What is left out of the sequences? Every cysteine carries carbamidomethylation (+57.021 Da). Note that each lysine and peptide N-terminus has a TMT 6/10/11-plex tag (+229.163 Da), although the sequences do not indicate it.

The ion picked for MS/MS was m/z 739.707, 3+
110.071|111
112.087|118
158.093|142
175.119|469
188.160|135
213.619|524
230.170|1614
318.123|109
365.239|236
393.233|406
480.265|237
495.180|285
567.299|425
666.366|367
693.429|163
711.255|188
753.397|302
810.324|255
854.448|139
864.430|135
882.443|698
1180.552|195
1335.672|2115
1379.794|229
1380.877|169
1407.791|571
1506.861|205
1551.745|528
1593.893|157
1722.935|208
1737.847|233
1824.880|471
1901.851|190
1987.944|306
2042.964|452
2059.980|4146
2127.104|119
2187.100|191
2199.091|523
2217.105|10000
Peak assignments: 112.087: Imm-R-NH3 | 158.093: y1-NH3 | 175.119: y1 | 230.170: tag ion | 318.123: y2-NH3 | 365.239: a1 | 393.233: b1 | 480.265: b2 | 495.180: y3 | 567.299: b3 | 666.366: b4 | 711.255: y5 | 753.397: b5 | 810.324: y6 | 854.448: a6 | 864.430: b6-H2O | 882.443: b6 | 1335.672: y9 | 1379.794: a9 | 1407.791: b9 | 1506.861: b10 | 1551.745: y11 | 1593.893: b11 | 1722.935: b12 | 1737.847: y13 | 1824.880: y14 | 2217.105: p
Assignment: YSSVSEPAKVSECCR (0.99)
Mods: only the fixed ones; Chemical formula: C87[13C]8H155N23[15N]2O31S2; Monoisotopic mass: 2216.0971 Da; Cleavages seen: 11 of 14; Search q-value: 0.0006; Protein match: Phospholipase A-2-activating protein (PLAA, Q9Y263); Position in protein: 775-789; Species: Homo sapiens; Neutral mass: 2216.099 Da; Residues whose order the peaks leave open: P7-K9

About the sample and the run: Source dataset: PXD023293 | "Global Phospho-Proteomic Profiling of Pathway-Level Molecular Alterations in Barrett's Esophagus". The biological source of the sample is Homo sapiens. Sample details: material: esophageal biopsy; multiplexed: Barrett's esophagus, paired adjacent normal and non-Barrett's control biopsies. Enzymatic digestion was performed using trypsin. Data acquired on Q Exactive HF-X. The peak lists were processed by MaxQuant, which moves fragments of known charge to their 1+ m/z.